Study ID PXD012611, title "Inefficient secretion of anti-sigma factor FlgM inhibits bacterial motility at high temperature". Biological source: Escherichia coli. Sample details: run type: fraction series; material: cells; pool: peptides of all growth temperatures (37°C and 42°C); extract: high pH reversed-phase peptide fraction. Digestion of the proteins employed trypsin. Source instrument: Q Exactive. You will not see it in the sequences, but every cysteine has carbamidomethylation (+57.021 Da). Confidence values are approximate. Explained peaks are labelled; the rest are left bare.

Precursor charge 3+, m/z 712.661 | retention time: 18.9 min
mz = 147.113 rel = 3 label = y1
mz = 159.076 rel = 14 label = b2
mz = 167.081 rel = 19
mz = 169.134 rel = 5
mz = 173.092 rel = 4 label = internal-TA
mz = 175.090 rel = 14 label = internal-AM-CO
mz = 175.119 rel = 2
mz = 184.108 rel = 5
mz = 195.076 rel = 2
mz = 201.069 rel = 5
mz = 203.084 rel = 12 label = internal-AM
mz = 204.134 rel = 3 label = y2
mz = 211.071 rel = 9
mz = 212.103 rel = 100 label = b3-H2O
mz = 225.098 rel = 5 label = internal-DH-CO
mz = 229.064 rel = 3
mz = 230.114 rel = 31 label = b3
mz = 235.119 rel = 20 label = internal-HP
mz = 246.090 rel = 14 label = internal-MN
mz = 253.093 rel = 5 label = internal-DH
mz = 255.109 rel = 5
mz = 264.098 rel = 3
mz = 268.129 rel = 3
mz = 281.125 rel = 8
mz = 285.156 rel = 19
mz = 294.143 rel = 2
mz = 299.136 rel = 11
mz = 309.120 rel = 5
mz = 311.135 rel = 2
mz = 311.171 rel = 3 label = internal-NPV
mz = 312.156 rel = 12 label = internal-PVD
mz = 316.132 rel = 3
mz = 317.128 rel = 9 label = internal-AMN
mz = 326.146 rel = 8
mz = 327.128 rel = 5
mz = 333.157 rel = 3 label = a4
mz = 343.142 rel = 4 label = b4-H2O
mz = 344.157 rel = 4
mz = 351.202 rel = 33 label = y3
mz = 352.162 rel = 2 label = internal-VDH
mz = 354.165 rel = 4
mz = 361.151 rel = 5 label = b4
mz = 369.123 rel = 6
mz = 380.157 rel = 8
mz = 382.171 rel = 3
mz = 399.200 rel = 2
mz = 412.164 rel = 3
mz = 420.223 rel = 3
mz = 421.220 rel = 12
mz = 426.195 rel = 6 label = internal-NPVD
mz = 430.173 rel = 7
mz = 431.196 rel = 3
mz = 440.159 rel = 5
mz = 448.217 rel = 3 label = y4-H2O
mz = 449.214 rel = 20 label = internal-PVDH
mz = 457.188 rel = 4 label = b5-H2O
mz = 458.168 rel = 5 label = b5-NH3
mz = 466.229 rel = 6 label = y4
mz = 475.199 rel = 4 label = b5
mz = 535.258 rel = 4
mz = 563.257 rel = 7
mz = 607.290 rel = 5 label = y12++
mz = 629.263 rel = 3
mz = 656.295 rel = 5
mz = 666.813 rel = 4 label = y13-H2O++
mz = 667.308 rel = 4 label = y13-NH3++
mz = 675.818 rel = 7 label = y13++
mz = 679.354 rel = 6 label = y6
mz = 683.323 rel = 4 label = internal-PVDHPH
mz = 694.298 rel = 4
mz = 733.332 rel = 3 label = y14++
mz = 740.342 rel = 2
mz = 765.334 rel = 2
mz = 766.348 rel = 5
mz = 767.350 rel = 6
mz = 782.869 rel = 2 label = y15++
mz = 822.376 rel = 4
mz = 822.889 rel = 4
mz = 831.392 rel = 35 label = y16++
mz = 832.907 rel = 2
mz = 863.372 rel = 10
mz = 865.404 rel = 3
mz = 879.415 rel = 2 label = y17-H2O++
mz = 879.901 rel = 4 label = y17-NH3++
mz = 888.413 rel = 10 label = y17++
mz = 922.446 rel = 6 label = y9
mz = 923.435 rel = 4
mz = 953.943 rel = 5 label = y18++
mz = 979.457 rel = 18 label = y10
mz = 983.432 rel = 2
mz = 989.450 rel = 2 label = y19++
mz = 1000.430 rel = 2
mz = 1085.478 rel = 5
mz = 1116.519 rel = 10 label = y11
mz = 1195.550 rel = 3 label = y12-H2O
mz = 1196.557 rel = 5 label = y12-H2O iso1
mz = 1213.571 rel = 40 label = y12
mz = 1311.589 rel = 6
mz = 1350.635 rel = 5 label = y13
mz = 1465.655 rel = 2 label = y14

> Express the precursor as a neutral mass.
The value is 2134.961 Da, the product of (m/z − 1.00728) and 3.

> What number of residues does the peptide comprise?
A total of 21 residues.

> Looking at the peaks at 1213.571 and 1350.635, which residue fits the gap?
The distance between the peaks is 137.064, which fits the residue mass of histidine (H), 137.059.

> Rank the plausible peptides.
1. GTAMNPVDHPHGGGEGRN(+0.98)FGK (98%)

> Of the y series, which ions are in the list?
y1, y2, y3, y4, y6, y9, y10, y11, y12, y13, y14, y15, y16, y17, y18 and y19.

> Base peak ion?
The peak at m/z 212.103 comes from b3-H2O, that is, the first 3 residues (GTA), charge 1+ after loss of water.

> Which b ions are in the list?
b2, b3, b4 and b5.

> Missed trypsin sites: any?
The count is 1, after R17.